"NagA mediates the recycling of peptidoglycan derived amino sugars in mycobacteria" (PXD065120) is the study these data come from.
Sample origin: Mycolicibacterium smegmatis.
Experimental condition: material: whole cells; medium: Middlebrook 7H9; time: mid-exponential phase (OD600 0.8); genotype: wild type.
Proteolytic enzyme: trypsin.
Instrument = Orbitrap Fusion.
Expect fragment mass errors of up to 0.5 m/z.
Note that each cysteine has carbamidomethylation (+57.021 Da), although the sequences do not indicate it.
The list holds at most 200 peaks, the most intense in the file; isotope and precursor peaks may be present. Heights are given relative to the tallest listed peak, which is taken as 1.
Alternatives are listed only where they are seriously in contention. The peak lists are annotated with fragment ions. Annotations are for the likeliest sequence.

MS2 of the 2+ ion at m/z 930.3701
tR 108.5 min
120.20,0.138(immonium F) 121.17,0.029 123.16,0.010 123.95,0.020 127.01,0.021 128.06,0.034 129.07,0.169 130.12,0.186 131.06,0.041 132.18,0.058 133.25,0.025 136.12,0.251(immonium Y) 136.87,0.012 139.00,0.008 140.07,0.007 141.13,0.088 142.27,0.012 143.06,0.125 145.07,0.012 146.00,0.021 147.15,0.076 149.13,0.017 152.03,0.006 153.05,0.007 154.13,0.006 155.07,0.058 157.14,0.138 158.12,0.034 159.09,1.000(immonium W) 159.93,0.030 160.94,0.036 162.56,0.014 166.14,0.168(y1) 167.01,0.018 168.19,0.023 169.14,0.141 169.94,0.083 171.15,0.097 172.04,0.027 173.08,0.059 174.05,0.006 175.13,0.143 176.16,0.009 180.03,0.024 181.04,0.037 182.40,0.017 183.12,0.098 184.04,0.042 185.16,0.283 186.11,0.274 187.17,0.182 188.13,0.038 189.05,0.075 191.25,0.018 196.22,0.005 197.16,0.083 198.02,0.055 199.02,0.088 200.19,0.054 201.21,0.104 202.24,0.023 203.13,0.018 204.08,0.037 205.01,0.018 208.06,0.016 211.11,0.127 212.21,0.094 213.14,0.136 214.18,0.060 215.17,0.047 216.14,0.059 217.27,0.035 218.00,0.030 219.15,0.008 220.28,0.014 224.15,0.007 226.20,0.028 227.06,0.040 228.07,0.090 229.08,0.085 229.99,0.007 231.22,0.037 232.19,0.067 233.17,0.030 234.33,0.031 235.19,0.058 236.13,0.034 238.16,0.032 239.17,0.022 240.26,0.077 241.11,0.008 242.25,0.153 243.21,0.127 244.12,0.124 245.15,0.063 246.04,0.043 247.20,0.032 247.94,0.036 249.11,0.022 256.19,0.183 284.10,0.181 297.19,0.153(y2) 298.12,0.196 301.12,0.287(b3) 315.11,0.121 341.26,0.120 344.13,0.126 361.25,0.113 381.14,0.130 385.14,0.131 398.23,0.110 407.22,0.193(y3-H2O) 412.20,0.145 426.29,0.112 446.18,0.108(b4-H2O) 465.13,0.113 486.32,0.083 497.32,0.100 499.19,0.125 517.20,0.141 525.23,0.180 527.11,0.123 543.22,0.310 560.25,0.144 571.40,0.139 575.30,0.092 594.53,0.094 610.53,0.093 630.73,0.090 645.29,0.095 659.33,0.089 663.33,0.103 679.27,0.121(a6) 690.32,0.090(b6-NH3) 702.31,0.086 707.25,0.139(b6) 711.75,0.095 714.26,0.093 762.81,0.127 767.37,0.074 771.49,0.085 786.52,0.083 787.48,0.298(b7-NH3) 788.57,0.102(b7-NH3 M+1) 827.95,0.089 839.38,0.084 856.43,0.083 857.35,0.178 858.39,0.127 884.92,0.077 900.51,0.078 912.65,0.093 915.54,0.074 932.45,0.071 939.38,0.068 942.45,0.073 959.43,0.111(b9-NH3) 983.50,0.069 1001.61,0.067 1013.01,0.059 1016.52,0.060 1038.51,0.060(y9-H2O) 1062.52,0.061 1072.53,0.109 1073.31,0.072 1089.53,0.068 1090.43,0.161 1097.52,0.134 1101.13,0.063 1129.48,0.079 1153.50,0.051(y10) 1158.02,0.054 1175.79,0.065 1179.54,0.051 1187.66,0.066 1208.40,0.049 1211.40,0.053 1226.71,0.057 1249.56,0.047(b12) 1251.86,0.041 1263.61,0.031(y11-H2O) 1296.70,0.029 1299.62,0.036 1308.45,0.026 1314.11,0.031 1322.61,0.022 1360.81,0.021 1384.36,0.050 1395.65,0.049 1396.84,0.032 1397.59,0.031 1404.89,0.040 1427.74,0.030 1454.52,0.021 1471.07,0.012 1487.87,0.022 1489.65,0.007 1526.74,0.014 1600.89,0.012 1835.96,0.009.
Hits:
- GGWYDQPDGASDWQMF | fairly high
PTMs: none | Formula: C84H106N20O27S | Calculated monoisotopic mass: 1858.7257 Da | Residues whose order the peaks leave open: G1-W3, Y4-Q6, P7-D12, W13-Q14